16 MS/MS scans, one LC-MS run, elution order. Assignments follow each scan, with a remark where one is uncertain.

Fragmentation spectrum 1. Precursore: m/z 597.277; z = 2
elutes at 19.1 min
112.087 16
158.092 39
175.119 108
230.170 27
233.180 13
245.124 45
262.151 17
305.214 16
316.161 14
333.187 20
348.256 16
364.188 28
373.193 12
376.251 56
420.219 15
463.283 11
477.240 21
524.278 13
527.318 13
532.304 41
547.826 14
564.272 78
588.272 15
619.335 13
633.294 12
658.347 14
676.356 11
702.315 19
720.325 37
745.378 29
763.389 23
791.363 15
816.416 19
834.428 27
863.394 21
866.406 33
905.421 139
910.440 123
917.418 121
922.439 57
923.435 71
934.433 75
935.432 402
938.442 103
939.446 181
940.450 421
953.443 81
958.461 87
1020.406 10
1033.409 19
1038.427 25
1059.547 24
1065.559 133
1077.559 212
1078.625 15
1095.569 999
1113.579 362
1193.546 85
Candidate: [TMTpro]-ASS[Phospho]SGSASR
Probability correct: 0.90
Identified fragments: 112.087 = immonium R-NH3; 158.092 = y1-NH3; 175.119 = y1; 245.124 = y2-NH3; 262.151 = y2; 305.214 = whole tag; 316.161 = y3-NH3; 333.187 = y3; 348.256 = a1; 376.251 = b1; 420.219 = y4; 463.283 = b2; 477.240 = y5; 532.304 = b3-H3PO4; 564.272 = y6; 588.272 = precursor-H2O^2; 619.335 = b4-H3PO4; 633.294 = y7-H3PO4; 676.356 = b5-H3PO4; 720.325 = y8-H3PO4; 763.389 = b6-H3PO4; 834.428 = b7-H3PO4; 1193.546 = precursor

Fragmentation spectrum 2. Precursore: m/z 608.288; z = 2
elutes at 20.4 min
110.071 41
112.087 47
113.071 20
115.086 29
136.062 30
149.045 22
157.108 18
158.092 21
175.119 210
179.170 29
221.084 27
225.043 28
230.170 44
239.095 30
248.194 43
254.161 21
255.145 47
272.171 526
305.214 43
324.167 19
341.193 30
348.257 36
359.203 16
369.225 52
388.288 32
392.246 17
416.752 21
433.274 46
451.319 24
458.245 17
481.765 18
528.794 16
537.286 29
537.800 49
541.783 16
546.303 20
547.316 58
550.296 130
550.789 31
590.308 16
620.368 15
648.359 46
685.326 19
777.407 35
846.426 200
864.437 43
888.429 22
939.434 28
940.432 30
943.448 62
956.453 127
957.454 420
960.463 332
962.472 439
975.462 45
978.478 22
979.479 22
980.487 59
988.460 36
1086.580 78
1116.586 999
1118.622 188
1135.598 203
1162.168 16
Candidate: [TMTpro]-QNTES[Phospho]PR
Probability correct: 0.99
Identified fragments: 112.087 = immonium R-NH3; 157.108 = y1-H2O; 158.092 = y1-NH3; 175.119 = y1; 254.161 = y2-H2O; 255.145 = y2-NH3; 272.171 = y2; 305.214 = whole tag; 341.193 = y3-H3PO4; 433.274 = b1; 547.316 = b2; 620.368 = a3; 648.359 = b3; 685.326 = y6-H3PO4; 777.407 = b4; 846.426 = b5-H3PO4

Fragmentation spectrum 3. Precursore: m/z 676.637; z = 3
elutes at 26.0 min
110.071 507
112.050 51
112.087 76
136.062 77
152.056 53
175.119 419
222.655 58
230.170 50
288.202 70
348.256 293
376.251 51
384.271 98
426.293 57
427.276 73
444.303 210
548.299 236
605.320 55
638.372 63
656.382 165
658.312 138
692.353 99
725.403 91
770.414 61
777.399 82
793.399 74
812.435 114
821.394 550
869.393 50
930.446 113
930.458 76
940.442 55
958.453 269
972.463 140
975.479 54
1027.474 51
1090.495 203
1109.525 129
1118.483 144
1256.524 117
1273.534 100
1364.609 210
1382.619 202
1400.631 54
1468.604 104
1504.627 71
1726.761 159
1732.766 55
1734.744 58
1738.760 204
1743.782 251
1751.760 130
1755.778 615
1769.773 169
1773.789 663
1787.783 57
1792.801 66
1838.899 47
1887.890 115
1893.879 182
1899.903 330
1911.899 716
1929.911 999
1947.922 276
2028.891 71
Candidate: [TMTpro]-AGDGSEHC[Carbamidomethyl]SS[Phospho]PDLRR
Probability correct: 0.95
Identified fragments: 110.071 = immonium H; 112.087 = immonium R-NH3; 175.119 = y1; 222.655 = y3^2; 348.256 = a1; 376.251 = b1; 426.293 = y3-H2O; 427.276 = y3-NH3; 444.303 = y3; 548.299 = b3; 605.320 = b4; 638.372 = y5-H2O; 656.382 = y5; 692.353 = b5; 725.403 = y6-H3PO4; 793.399 = a6; 812.435 = y7-H3PO4; 821.394 = b6; 930.458 = a7; 940.442 = b7-H2O; 958.453 = b7; 972.463 = y8-H3PO4; 1090.495 = a8; 1109.525 = y9-H3PO4; 1118.483 = b8; 1382.619 = y12-H3PO4

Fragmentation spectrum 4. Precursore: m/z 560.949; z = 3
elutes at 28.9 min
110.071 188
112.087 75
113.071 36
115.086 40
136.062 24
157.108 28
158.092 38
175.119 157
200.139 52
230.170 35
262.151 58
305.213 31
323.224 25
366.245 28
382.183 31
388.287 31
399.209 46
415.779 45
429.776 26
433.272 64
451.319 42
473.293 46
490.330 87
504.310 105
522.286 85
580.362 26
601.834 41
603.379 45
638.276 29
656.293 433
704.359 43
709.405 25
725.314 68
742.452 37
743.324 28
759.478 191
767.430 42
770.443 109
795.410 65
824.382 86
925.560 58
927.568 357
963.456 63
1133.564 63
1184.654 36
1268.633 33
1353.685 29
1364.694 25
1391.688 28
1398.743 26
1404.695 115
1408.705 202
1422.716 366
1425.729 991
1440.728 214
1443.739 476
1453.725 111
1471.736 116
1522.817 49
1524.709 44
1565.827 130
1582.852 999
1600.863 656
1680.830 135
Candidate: [TMTpro]-QAVRVS[Phospho]PC[Carbamidomethyl]HSR
Probability correct: 0.99
Identified fragments: 110.071 = immonium H; 112.087 = immonium R-NH3; 157.108 = y1-H2O; 158.092 = y1-NH3; 175.119 = y1; 262.151 = y2; 305.213 = whole tag; 382.183 = y3-NH3; 399.209 = y3; 429.776 = b5^2; 433.272 = b1; 504.310 = b2; 603.379 = b3; 638.276 = y5-H2O; 656.293 = y5; 725.314 = y6-H3PO4; 742.452 = b4-NH3; 759.478 = b4; 824.382 = y7-H3PO4; 927.568 = b6-H3PO4; 1184.654 = b8-H3PO4; 1680.830 = precursor

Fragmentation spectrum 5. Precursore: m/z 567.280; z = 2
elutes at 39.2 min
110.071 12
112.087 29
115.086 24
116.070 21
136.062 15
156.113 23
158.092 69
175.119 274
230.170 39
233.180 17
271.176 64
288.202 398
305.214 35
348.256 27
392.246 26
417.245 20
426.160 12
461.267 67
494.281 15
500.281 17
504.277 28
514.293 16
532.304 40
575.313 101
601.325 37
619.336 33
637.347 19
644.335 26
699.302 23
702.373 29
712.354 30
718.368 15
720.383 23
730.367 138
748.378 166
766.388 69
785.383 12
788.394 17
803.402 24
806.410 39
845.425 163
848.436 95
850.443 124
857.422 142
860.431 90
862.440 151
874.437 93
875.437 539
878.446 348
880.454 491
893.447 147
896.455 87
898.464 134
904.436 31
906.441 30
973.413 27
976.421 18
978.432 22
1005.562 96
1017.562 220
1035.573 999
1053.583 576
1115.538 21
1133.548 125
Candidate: [TMTpro]-SS[Phospho]ASELR
Probability correct: 0.98
Identified fragments: 112.087 = immonium R-NH3; 158.092 = y1-NH3; 175.119 = y1; 271.176 = y2-NH3; 288.202 = y2; 305.214 = whole tag; 392.246 = b1; 417.245 = y3; 461.267 = b2-H3PO4; 504.277 = y4; 532.304 = b3-H3PO4; 575.313 = y5; 619.336 = b4-H3PO4; 644.335 = y6-H3PO4; 699.302 = b4-H2O; 748.378 = b5-H3PO4; 1133.548 = precursor

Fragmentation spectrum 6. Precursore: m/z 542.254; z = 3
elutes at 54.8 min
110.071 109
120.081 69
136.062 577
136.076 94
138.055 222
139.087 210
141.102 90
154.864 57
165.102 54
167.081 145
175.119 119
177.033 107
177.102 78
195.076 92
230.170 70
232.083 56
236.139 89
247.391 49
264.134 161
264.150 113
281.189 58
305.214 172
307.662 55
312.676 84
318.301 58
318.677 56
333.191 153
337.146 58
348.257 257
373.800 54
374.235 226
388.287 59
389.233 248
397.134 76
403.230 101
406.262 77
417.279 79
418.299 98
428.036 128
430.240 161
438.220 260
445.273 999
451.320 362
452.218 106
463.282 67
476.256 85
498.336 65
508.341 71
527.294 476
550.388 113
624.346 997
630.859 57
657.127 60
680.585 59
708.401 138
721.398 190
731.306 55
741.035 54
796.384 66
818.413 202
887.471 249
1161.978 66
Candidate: [TMTpro]-S[Phospho]APPS[Phospho]PPPPGTR
Probability correct: 0.99
Identified fragments: 175.119 = y1; 264.150 = y5^2; 305.214 = whole tag; 312.676 = y6^2; 333.191 = y3; 430.240 = y4; 445.273 = b2-H3PO4; 527.294 = y5; 624.346 = y6; 721.398 = y7; 887.471 = y9-H3PO4

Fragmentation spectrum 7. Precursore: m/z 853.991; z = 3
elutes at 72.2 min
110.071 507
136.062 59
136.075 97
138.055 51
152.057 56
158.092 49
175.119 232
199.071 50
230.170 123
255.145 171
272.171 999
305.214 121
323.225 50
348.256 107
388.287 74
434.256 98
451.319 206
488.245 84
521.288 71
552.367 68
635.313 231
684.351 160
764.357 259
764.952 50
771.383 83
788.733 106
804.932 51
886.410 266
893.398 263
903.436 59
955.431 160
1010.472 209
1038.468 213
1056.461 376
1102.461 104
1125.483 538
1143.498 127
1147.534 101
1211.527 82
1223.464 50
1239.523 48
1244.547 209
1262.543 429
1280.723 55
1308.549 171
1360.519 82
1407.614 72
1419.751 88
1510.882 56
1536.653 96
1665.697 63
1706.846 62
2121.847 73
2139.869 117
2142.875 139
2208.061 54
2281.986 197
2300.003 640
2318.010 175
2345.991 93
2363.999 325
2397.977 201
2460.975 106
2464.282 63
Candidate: [TMTpro]-ESYSDS[Phospho]M[Oxidation]HS[Phospho]YEEFSEPR
Probability correct: 0.99
Identified fragments: 110.071 = immonium H; 136.075 = immonium Y; 158.092 = y1-NH3; 175.119 = y1; 255.145 = y2-NH3; 272.171 = y2; 305.214 = whole tag; 434.256 = b1; 488.245 = y4; 521.288 = b2; 635.313 = y5; 684.351 = b3; 764.357 = y6; 771.383 = b4; 886.410 = b5; 893.398 = y7; 955.431 = b6-H3PO4; 1056.461 = y8; 1102.461 = b7-H3PO4; 1125.483 = y9-H3PO4; 1223.464 = y9; 1239.523 = b8-H3PO4; 1262.543 = y10-H3PO4; 1360.519 = y10

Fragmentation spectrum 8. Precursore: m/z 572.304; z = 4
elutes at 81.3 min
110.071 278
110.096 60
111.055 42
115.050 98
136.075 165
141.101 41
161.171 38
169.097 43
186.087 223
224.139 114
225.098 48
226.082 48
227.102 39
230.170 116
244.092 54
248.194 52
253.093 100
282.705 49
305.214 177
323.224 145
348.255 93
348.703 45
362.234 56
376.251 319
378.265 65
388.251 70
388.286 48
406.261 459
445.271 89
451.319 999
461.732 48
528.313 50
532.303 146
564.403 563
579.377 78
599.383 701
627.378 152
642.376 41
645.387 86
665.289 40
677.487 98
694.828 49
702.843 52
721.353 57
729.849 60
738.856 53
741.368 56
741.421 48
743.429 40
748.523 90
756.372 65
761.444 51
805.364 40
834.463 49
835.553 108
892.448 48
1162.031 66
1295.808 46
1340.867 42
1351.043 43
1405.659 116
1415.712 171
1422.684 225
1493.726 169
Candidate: [TMTpro]-AS[Phospho]SLNENVDHSALLK[TMTpro]
Probability correct: 0.65
Runners-up: [TMTpro]-ASS[Phospho]LNENVDHSALLK[TMTpro] - 0.35
Identified fragments (first sequence): 110.071 = immonium H; 282.705 = y2^2; 305.214 = whole tag; 348.255 = a1; 376.251 = b1; 445.271 = b2-H3PO4; 451.319 = y1; 532.303 = b3-H3PO4; 564.403 = y2; 645.387 = b4-H3PO4; 677.487 = y3; 748.523 = y4; 756.372 = b12-H3PO4^2; 805.364 = b12^2; 835.553 = y5

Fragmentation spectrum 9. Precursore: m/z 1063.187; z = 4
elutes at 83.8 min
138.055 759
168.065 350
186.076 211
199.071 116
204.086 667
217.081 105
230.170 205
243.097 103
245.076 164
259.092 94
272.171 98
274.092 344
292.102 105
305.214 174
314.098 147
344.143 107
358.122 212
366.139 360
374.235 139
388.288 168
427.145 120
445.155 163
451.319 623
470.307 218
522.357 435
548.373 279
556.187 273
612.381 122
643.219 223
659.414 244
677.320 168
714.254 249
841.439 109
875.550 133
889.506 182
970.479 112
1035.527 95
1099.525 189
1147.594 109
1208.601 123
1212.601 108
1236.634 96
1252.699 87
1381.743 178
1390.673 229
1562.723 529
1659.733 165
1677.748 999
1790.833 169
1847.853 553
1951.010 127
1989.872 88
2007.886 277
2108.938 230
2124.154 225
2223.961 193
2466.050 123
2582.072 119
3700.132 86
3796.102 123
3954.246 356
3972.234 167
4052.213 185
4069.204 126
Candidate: [Acetyl]-AEDSESAAS[Phospho]QQSLELDDQDTC[Carbamidomethyl]GIDGDNEEETEHAK[TMTpro]
Probability correct: 0.40
Runners-up: [Acetyl]-AEDSES[Phospho]AASQQSLELDDQDTC[Carbamidomethyl]GIDGDNEEETEHAK[TMTpro] - 0.25; [Acetyl]-AEDSESAASQQS[Phospho]LELDDQDTC[Carbamidomethyl]GIDGDNEEETEHAK[TMTpro] - 0.20; [Acetyl]-AEDS[Phospho]ESAASQQSLELDDQDTC[Carbamidomethyl]GIDGDNEEETEHAK[TMTpro] - 0.10
Identified fragments (first sequence): 199.071 = internal-SE-H2O; 217.081 = internal-SE; 243.097 = b2; 245.076 = internal-ED; 259.092 = internal-EE; 305.214 = whole tag; 344.143 = internal-LDD; 358.122 = b3; 427.145 = b4-H2O; 445.155 = b4; 451.319 = y1; 522.357 = y2; 556.187 = b5-H2O; 643.219 = b6-H2O; 659.414 = y3; 714.254 = b7-H2O; 889.506 = y5; 1147.594 = y7; 1390.673 = y9; 1562.723 = y11; 1659.733 = y12-H2O; 1677.748 = y12; 1790.833 = y13; 1847.853 = y14; 1989.872 = y15-H2O; 2007.886 = y15; 2108.938 = y16; 2223.961 = y17; 2582.072 = y20

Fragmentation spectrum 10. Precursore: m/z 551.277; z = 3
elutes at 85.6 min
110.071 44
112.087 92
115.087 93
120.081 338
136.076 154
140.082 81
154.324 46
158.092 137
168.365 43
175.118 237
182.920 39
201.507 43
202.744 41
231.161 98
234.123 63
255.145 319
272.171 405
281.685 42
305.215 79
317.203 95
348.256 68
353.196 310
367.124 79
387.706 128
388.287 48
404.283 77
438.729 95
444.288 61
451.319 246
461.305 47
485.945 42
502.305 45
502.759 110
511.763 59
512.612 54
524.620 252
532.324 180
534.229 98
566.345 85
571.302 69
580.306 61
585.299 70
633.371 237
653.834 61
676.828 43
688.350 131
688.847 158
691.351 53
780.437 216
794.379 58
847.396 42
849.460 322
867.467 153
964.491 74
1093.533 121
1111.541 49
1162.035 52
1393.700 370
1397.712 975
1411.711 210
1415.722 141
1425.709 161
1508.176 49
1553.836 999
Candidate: [TMTpro]-REDS[Phospho]FTFIPR
Probability correct: 0.99
Identified fragments: 112.087 = immonium R-NH3; 120.081 = immonium F; 158.092 = y1-NH3; 175.118 = y1; 231.161 = b1^2; 255.145 = y2-NH3; 272.171 = y2; 305.215 = whole tag; 353.196 = b3^2; 387.706 = b4-H3PO4^2; 511.763 = b6-H3PO4^2; 532.324 = y4; 585.299 = b7-H3PO4^2; 633.371 = y5; 780.437 = y6; 849.460 = y7-H3PO4; 964.491 = y8-H3PO4; 1093.533 = y9-H3PO4

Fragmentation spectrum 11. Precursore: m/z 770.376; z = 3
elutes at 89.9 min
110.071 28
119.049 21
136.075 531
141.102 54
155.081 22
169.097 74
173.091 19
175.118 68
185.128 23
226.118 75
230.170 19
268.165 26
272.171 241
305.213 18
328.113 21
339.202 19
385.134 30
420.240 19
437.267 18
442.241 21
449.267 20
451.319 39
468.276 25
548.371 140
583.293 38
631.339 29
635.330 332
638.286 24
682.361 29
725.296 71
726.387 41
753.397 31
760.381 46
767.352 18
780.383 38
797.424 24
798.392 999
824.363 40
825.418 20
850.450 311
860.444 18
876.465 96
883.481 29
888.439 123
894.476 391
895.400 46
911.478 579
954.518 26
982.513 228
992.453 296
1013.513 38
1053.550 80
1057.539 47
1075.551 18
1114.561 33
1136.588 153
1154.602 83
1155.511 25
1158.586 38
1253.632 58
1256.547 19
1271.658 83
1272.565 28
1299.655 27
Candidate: [TMTpro]-GSEGYLAATYPAVGQTS[Phospho]PR
Probability correct: 0.90
Runners-up: [TMTpro]-GSEGYLAATYPAVGQT[Phospho]SPR - 0.10
Identified fragments (first sequence): 136.075 = immonium Y; 141.102 = internal-PA-CO; 155.081 = internal-AT-H2O; 169.097 = internal-PA; 173.091 = internal-AT; 175.118 = y1; 185.128 = internal-LA; 268.165 = internal-PAV; 272.171 = y2; 305.213 = whole tag; 442.241 = y4-H3PO4; 449.267 = b2; 635.330 = b4; 725.296 = y6; 726.387 = y7-H3PO4; 780.383 = b5-H2O; 797.424 = y8-H3PO4; 798.392 = b5; 824.363 = y7; 883.481 = a6; 894.476 = y9-H3PO4; 895.400 = y8; 911.478 = b6; 954.518 = a7; 982.513 = b7; 992.453 = y9; 1053.550 = b8; 1057.539 = y10-H3PO4; 1136.588 = b9-H2O; 1154.602 = b9; 1155.511 = y10; 1158.586 = y11-H3PO4; 1299.655 = b10-H2O

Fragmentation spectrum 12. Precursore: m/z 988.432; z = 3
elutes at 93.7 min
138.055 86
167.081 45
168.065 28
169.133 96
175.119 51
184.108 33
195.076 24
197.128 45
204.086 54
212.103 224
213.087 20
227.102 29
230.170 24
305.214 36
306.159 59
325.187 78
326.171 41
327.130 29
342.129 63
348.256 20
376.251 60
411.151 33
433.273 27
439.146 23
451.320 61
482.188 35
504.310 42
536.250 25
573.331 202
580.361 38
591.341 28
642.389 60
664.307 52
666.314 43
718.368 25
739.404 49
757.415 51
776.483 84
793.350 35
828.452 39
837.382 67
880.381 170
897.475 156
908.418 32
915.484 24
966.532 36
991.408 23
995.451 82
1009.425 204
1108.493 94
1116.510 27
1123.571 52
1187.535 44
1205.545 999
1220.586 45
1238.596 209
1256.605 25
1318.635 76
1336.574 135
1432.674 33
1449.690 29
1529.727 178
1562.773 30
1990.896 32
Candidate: [TMTpro]-AGAS[Phospho]PSAS[Phospho]PEDPNLPVESEQTEMR
Probability correct: 0.75
Runners-up: [TMTpro]-AGASPS[Phospho]AS[Phospho]PEDPNLPVESEQTEMR - 0.20
Identified fragments (first sequence): 169.133 = internal-PV-CO; 175.119 = y1; 184.108 = internal-PN-CO; 197.128 = internal-PV; 212.103 = internal-PN; 213.087 = internal-DP; 227.102 = internal-PE; 305.214 = whole tag; 306.159 = y2; 325.187 = internal-PNL; 326.171 = internal-PVE; 327.130 = internal-DPN; 342.129 = internal-PED; 348.256 = a1; 376.251 = b1; 433.273 = b2; 504.310 = b3; 536.250 = y4; 573.331 = b4-H3PO4; 664.307 = y5; 666.314 = internal-PEDPNL; 757.415 = b6-H3PO4; 793.350 = y6; 828.452 = b7-H3PO4; 837.382 = b6-H2O; 880.381 = y7; 908.418 = b7-H2O; 991.408 = y8-H2O; 995.451 = b8-H3PO4; 1009.425 = y8; 1108.493 = y9; 1187.535 = y10-H2O; 1205.545 = y10; 1318.635 = y11; 1336.574 = b11-H3PO4; 1432.674 = y12; 1529.727 = y13

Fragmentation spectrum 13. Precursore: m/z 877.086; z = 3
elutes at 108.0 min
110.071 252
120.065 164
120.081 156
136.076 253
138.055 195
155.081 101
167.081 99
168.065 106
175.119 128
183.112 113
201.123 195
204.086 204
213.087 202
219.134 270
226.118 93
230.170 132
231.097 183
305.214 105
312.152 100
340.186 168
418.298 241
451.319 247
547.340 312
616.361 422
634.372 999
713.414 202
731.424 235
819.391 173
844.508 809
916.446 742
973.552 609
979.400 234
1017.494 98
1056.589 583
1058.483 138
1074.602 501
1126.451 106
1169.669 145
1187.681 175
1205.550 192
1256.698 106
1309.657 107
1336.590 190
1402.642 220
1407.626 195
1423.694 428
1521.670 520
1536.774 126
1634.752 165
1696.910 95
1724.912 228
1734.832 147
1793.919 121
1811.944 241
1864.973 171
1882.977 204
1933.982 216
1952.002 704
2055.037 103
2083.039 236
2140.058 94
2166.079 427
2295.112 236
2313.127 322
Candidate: [TMTpro]-IESPLETLSAQNHSAS[Phospho]MTEVT
Probability correct: 0.45
Runners-up: [TMTpro]-IESPLETLSAQNHS[Phospho]ASMTEVT - 0.25; [TMTpro]-IESPLETLSAQNHSASMT[Phospho]EVT - 0.15; [TMTpro]-IESPLETLS[Phospho]AQNHSASMTEVT - 0.10
Identified fragments (first sequence): 110.071 = immonium H; 120.065 = y1; 201.123 = y2-H2O; 213.087 = internal-ET-H2O; 219.134 = y2; 231.097 = internal-ET; 305.214 = whole tag; 340.186 = internal-PLE; 418.298 = b1; 547.340 = b2; 616.361 = b3-H2O; 634.372 = b3; 713.414 = b4-H2O; 731.424 = b4; 844.508 = b5; 973.552 = b6; 1056.589 = b7-H2O; 1074.602 = b7; 1169.669 = b8-H2O; 1187.681 = b8; 1256.698 = b9-H2O; 1696.910 = a13; 1724.912 = b13; 1793.919 = b14-H2O; 1811.944 = b14; 1864.973 = b15-H2O; 1882.977 = b15; 1952.002 = b16-H3PO4; 2083.039 = b17-H3PO4; 2313.127 = b19-H3PO4

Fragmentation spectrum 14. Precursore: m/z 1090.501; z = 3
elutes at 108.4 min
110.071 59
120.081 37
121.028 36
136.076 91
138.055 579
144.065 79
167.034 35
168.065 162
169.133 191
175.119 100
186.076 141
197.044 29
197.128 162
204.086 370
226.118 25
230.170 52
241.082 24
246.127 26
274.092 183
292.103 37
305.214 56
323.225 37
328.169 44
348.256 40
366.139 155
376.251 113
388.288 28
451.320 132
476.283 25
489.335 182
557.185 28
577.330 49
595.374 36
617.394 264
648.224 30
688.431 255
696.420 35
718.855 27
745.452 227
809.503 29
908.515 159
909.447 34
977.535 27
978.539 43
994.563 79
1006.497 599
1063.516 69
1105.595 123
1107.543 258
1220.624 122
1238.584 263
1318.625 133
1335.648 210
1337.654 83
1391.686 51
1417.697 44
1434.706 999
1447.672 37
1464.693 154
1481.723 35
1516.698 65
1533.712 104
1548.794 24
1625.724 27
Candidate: [TMTpro]-AIQAGYS[Phospho]QDDEC[Carbamidomethyl]IPVMTPSNMTSTIR
Probability correct: 0.99
Identified fragments: 136.076 = immonium Y; 169.133 = internal-PV-CO; 175.119 = y1; 197.128 = internal-PV; 305.214 = whole tag; 328.169 = internal-PVM; 348.256 = a1; 376.251 = b1; 476.283 = y4; 489.335 = b2; 577.330 = y5; 617.394 = b3; 688.431 = b4; 745.452 = b5; 908.515 = b6; 909.447 = y8; 977.535 = b7-H3PO4; 1006.497 = y9; 1105.595 = b8-H3PO4; 1107.543 = y10; 1220.624 = b9-H3PO4; 1238.584 = y11; 1335.648 = b10-H3PO4; 1337.654 = y12; 1434.706 = y13; 1464.693 = b11-H3PO4

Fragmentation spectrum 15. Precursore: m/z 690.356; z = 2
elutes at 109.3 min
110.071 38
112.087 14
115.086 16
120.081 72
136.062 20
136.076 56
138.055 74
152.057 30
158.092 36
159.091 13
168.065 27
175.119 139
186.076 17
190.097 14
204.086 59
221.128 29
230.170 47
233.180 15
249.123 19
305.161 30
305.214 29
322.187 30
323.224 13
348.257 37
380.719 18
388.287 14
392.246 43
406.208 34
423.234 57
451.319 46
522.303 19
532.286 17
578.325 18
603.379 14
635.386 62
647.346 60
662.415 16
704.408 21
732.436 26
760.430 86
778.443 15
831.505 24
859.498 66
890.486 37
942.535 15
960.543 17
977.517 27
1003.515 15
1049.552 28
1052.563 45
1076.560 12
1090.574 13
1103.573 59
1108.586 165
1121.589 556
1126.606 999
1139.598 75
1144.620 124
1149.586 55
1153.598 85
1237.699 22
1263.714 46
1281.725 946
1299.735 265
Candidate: [TMTpro]-SWS[Phospho]LVTFR
Probability correct: 0.99
Identified fragments: 112.087 = immonium R-NH3; 120.081 = immonium F; 158.092 = y1-NH3; 159.091 = immonium W; 175.119 = y1; 305.161 = y2-NH3; 305.214 = whole tag; 322.187 = y2; 392.246 = b1; 406.208 = y3-NH3; 423.234 = y3; 522.303 = y4; 578.325 = b2; 635.386 = y5; 647.346 = b3-H3PO4; 704.408 = y6-H3PO4; 760.430 = b4-H3PO4; 859.498 = b5-H3PO4; 890.486 = y7-H3PO4; 960.543 = b6-H3PO4

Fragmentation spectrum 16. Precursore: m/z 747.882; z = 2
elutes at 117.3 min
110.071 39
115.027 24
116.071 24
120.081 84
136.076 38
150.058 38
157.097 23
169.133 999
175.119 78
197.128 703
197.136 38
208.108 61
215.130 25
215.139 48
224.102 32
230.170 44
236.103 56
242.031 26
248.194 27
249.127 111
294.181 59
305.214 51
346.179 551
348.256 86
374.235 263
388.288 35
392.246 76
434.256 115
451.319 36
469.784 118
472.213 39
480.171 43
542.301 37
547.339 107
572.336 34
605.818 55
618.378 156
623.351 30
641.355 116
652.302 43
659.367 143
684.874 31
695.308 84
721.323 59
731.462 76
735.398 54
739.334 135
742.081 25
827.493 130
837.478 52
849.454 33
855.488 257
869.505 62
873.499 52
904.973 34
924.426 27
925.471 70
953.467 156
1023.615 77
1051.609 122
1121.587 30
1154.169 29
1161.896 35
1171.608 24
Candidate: [TMTpro]-S[Phospho]PTSPVPVPVM
Probability correct: 0.85
Runners-up: [TMTpro]-SPTS[Phospho]PVPVPVM - 0.10
Identified fragments (first sequence): 150.058 = y1; 249.127 = y2; 294.181 = internal-PVP; 305.214 = whole tag; 346.179 = y3; 472.213 = b1; 542.301 = y5; 572.336 = b3-H3PO4; 652.302 = b3-H2O; 659.367 = b4-H3PO4; 739.334 = b4-H2O; 855.488 = b6-H3PO4; 925.471 = a6; 953.467 = b6; 1051.609 = b8-H3PO4

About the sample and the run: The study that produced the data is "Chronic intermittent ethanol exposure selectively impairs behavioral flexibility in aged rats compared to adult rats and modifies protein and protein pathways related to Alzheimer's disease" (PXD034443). Material from Rattus norvegicus was analysed. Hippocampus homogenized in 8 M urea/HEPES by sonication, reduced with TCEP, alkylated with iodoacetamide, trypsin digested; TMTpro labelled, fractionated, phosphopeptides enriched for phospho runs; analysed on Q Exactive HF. Recorded for this sample: material: hippocampus; time: aged (70 weeks old at start); extract: phosphopeptide enrichment; tmt mix: ethanol gavage and water gavage rats; fraction: 11. The proteins underwent trypsin digestion. Measured on Q Exactive HF.